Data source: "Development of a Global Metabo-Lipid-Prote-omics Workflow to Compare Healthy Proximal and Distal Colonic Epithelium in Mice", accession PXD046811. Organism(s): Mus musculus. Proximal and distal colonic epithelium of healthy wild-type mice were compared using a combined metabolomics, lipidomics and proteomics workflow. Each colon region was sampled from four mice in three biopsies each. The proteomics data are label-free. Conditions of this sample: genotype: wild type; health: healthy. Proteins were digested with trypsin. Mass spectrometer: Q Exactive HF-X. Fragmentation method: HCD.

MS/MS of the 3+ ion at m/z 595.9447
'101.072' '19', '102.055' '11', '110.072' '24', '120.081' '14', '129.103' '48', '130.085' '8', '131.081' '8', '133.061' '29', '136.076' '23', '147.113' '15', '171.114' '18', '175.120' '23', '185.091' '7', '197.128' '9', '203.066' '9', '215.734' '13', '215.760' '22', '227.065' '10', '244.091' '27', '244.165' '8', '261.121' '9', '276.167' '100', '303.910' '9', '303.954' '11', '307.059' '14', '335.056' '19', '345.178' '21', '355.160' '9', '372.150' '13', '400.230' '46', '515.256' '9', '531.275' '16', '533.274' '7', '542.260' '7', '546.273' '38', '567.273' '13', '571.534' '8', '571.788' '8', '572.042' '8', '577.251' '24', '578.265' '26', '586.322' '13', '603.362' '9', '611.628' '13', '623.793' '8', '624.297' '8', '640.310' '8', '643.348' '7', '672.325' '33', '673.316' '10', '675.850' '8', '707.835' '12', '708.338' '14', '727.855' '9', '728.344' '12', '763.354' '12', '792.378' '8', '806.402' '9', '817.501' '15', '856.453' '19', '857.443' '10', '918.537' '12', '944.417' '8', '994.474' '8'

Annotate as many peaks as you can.
175.120 y1 +R; 400.230 y4 +PAG; 515.256 y5 +D; 643.348 y6 +K; 806.402 y7 +Y; 542.260 y9^2 +YN; 623.793 y10^2 +Y; 672.325 y11^2 +P; 707.835 y12^2 +A; 244.091 b2 +DQ; 372.150 b3 +Q; 763.354 y13-NH3^2; 227.065 b2-NH3; 101.072 imm Q; 136.076 imm Y; 624.297 y10^2 M+1; 708.338 y12^2 M+1

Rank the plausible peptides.
DQQAPYYNYKDPAGR
Estimated probability: 0.99

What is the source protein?
Di-N-acetylchitobiase (Ctbs, Q8R242), residues 294 to 308.

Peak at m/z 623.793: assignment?
m/z 623.793: y10^2, the last 10 residues (YYNYKDPAGR), charge 2+.